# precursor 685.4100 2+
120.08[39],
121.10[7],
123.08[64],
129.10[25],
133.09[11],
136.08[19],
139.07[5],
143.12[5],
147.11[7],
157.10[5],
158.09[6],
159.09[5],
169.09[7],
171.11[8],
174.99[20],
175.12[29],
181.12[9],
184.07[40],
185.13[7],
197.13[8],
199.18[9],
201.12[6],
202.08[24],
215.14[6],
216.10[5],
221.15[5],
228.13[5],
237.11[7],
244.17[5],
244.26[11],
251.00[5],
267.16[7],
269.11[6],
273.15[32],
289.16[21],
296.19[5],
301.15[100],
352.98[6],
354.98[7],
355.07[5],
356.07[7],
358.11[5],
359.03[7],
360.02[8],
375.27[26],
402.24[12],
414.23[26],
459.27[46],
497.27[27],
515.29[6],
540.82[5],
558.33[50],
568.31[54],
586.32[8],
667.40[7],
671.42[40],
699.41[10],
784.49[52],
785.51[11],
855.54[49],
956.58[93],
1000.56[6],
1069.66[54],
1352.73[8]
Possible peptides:
#1 (carb)-SAVLTALIVGLGGR | near certain, 99%
PTMs: carbamylation on the N-terminus
Elemental formula: C60H108N18O18
Theoretical neutral mass: 1368.8089 Da
Precursor error: -2.5 ppm
Matched intensity: 70%
Protein's organism: Homo sapiens
Order taken from the database: S1-A2
Fragment annotation:
120.08[39] (?),
121.10[7] (?),
123.08[64] (?),
129.10[25] (internal VG-28),
133.09[11] (?),
136.08[19] (?),
139.07[5] (?),
143.12[5] (internal AV-28),
147.11[7] (?),
157.10[5] (internal VG),
158.09[6] (y1-17),
159.09[5] (?),
169.09[7] (?),
171.11[8] (internal AV),
174.99[20] (?),
175.12[29] (y1),
181.12[9] (?),
184.07[40] (b2-18),
185.13[7] (internal AL),
197.13[8] (internal LT-18),
199.18[9] (?),
201.12[6] (?),
202.08[24] (b2),
215.14[6] (internal LT),
216.10[5] (?),
221.15[5] (?),
228.13[5] (internal GLG),
237.11[7] (?),
244.17[5] (?),
244.26[11] (?),
251.00[5] (?),
267.16[7] (?),
269.11[6] (?),
273.15[32] (a3),
289.16[21] (y3),
296.19[5] (?),
301.15[100] (b3),
352.98[6] (?),
354.98[7] (?),
355.07[5] (?),
356.07[7] (?),
358.11[5] (?),
359.03[7] (?),
360.02[8] (?),
375.27[26] (?),
402.24[12] (y4),
414.23[26] (b4),
459.27[46] (y5),
497.27[27] (b5-18),
515.29[6] (b5),
540.82[5] (?),
558.33[50] (y6),
568.31[54] (b6-18),
586.32[8] (b6),
667.40[7] (?),
671.42[40] (y7),
699.41[10] (b7),
784.49[52] (y8),
785.51[11] (?),
855.54[49] (y9),
956.58[93] (y10),
1000.56[6] (?),
1069.66[54] (y11),
1352.73[8] (?)

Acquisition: The biological source of the sample is Homo sapiens. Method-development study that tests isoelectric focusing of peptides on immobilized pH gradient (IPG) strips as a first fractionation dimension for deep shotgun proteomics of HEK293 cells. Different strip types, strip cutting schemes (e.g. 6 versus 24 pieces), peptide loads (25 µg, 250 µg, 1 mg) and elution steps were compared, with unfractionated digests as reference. Experimental condition: run type: fraction series; strain: HEK293; material: cells; dose: 1 mg peptide; fraction: 04. Digestion: trypsin. Fragmented using HCD.